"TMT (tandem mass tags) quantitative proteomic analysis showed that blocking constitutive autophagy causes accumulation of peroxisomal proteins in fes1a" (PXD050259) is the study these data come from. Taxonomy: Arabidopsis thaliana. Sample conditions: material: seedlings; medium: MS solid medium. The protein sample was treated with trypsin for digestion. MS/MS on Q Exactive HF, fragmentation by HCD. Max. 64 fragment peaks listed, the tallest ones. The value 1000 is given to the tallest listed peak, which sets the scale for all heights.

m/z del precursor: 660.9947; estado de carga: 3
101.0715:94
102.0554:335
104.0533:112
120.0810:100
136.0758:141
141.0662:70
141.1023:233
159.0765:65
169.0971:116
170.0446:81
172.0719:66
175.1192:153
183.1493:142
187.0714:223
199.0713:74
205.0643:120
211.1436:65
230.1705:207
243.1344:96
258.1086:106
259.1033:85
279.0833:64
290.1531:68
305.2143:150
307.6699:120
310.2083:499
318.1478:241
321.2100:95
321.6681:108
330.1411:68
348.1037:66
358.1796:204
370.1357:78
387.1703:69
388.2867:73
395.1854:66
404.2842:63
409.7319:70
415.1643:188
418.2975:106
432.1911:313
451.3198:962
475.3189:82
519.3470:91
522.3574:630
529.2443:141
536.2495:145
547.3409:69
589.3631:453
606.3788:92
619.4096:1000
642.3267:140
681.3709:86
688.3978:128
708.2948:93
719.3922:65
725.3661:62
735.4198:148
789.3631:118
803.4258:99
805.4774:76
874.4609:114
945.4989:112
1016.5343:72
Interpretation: (+304.21)-VANPIVEMDGDEMTR
Certainty: 0.90
Also possible: none
Modifications: a TMTpro tag on the N-terminus
Chemical formula: C76[13C]7H138N20[15N]2O29S2
Theoretical neutral mass: 1979.9617 Da
Precursor mass error: +0.3 ppm
Backbone bonds with an ion: 6 of 14
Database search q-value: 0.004
Species: Arabidopsis thaliana
Ions assigned: 102.0554 [E immonium]; 104.0533 [M immonium]; 175.1192 [y1+]; 305.2143 [tag ion]; 404.2842 [b1+]; 475.3189 [b2+]; 536.2495 [y4+]; 589.3631 [b3+]; 708.2948 [y6+]; 789.3631 [y14++]